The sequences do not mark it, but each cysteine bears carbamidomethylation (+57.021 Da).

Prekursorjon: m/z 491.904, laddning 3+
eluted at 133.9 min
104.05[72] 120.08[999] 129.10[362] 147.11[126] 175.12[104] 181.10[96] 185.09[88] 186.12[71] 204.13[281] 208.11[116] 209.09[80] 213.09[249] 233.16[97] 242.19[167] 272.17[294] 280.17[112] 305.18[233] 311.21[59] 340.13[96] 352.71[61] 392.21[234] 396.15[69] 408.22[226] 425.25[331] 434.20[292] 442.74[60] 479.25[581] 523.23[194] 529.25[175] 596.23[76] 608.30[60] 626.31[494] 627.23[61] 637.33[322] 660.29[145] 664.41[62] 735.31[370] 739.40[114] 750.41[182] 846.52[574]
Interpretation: KLS(ph)NPDIFSSTGK
Match probability: 0.99
Could also be: -
Elemental formula: C61H101N16O24P
Theoretical neutral mass: 1472.6912 Da
Bonds covered: 9 of 12
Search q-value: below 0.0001
Measured neutral mass: 1472.690 Da
Annotated peaks:
104.05[72][unassigned] 120.08[999][imm F] 129.10[362][y1-H2O] 147.11[126][y1] 175.12[104][unassigned] 181.10[96][unassigned] 185.09[88][int. PD-CO] 186.12[71][y2-H2O] 204.13[281][y2] 208.11[116][unassigned] 209.09[80][unassigned] 213.09[249][int. PD] 233.16[97][unassigned] 242.19[167][b2] 272.17[294][unassigned] 280.17[112][unassigned] 305.18[233][y3] 311.21[59][b3-H3PO4] 340.13[96][unassigned] 352.71[61][unassigned] 392.21[234][y4] 396.15[69][unassigned] 408.22[226][unassigned] 425.25[331][b4-H3PO4] 434.20[292][unassigned] 442.74[60][unassigned] 479.25[581][y5] 523.23[194][b4] 529.25[175][unassigned] 596.23[76][unassigned] 608.30[60][y6-H2O] 626.31[494][y6] 627.23[61][unassigned] 637.33[322][b6-H3PO4] 660.29[145][unassigned] 664.41[62][unassigned] 735.31[370][b6] 739.40[114][y7] 750.41[182][b7-H3PO4] 846.52[574][unassigned]

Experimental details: This one is from Homo sapiens. Sample details: health: multiple myeloma; strain: MM.1S; extract: phosphopeptide enrichment (Fe3+-IMAC). The enzyme used for digestion was trypsin. The peptide ions were fragmented by HCD; the mass spectrometer was Q Exactive Plus.